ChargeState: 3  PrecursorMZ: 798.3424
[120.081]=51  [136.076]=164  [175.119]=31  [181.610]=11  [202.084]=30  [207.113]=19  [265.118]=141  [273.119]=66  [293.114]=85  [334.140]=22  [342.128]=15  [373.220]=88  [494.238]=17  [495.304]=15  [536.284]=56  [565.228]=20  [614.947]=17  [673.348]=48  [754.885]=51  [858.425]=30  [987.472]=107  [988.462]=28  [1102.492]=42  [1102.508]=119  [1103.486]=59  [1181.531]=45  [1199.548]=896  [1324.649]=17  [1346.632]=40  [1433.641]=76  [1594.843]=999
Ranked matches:
1) YESNAMTYSFPN[Deamidated]ENAHYPTR (prob. 0.99)
Mods: deamidation on N12
Calculated monoisotopic mass: 2392.0066 Da
Error: -0.5 ppm
Intensity explained: 59%
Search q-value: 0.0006
Order not fixed by the main ion series: Y1-E2, S3-A5, M6-Y8, S9-F10, N14-A15, P18-T19
Assigned peaks: 1199.548 y10 | 136.076 imm. Y | 265.118 a2 | 987.472 y8 | 373.220 y3 | 293.114 b2 | 1433.641 y12 | 273.119 internal SNA | 536.284 y4 | 120.081 imm. F | 673.348 y5 | 1181.531 y10-H2O | 1102.492 y9 | 175.119 y1 | 202.084 internal SN | 858.425 y7 | 565.228 b5 | 494.238 y8++ | 342.128 internal PN[Deamidated]E

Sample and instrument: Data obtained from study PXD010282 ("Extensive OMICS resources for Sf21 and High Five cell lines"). Organisms in this study: Spodoptera frugiperda and Trichoplusia ni. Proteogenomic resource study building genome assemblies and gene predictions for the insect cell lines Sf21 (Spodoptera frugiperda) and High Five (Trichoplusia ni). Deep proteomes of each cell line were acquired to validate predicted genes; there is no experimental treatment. Sample details: strain: High Five; material: cells; extract: tryptic peptides, high pH reversed-phase prefractionated; method: MaxQuant Andromeda peak list, HCD FTMS. The proteins underwent trypsin digestion. Charge deconvolution was applied to those fragments whose charge was readable.